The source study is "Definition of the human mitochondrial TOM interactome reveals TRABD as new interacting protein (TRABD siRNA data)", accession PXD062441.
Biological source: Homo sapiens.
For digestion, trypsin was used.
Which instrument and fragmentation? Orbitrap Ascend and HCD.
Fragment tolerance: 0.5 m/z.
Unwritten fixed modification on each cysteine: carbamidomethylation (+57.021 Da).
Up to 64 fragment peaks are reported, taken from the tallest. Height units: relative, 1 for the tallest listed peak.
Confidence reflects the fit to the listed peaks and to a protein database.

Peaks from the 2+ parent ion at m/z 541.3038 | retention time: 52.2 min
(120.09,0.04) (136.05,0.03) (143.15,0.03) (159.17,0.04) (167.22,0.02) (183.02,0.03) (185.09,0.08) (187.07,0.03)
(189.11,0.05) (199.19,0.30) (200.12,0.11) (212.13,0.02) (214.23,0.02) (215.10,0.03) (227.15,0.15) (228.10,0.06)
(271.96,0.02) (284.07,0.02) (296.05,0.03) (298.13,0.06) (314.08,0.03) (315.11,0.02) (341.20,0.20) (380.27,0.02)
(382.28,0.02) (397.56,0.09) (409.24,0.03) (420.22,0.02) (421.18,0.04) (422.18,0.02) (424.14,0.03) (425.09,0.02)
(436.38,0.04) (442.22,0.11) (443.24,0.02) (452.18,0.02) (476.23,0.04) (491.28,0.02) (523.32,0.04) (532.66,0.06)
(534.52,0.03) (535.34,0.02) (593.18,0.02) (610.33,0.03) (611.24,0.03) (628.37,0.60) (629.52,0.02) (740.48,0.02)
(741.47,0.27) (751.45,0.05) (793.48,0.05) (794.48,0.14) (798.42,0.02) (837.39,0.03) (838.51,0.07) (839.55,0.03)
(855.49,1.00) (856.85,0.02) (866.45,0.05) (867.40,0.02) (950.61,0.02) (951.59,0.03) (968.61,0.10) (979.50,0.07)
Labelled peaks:
m/z 159.17: Imm-W
m/z 167.22: y1-H2O
m/z 185.09: y1
m/z 199.19: a2
m/z 227.15: b2
m/z 341.20: b3
m/z 436.38: b4-H2O
m/z 442.22: y3
m/z 443.24: y3 M+1
m/z 610.33: y4-H2O
m/z 628.37: y4
m/z 629.52: y4 M+1
m/z 741.47: y5
m/z 751.45: b6-NH3
m/z 837.39: y6-H2O
m/z 838.51: y6-NH3
m/z 839.55: y6-NH3 M+1
m/z 855.49: y6
m/z 950.61: y7-H2O
m/z 951.59: y7-NH3
m/z 968.61: y7
Putative IDs: {"LLNIWQER(+10)": "99%"}
Modified residues: a heavy SILAC label on R8
Calculated monoisotopic mass: 1080.5955 Da
Precursor error: -2.3 ppm
Bond coverage: 6 of 7
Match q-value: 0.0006
Observed mass: 1080.593 Da